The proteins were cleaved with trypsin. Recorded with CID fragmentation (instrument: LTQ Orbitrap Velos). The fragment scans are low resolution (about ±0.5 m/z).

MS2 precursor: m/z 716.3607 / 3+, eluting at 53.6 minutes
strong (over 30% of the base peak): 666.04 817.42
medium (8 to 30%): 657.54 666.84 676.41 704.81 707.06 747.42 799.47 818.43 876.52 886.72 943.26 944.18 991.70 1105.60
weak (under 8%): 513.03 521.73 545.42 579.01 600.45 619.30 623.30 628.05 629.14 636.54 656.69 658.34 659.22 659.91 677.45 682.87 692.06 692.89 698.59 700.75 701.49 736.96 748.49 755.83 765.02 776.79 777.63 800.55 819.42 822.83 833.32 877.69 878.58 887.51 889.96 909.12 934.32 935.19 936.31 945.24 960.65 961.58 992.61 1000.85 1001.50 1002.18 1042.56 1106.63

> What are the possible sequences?
FDLKDPTPQNDEAMTIAIK
Match confidence: 99%

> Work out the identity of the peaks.
545.42 (y5), 676.41 (y6), 747.42 (y7), 876.52 (y8), 1105.60 (y10), 666.04 (y12++), 886.72 (y16++), 943.26 (y17++), 619.30 (b5), 817.42 (b7), 1042.56 (b9), 521.73 (b9++), 799.47 (b7-H2O), 677.45 (y6 M+1), 748.49 (y7 M+1), 800.55 (b7-H2O M+1), 818.43 (b7 M+1), 1106.63 (y10 M+1)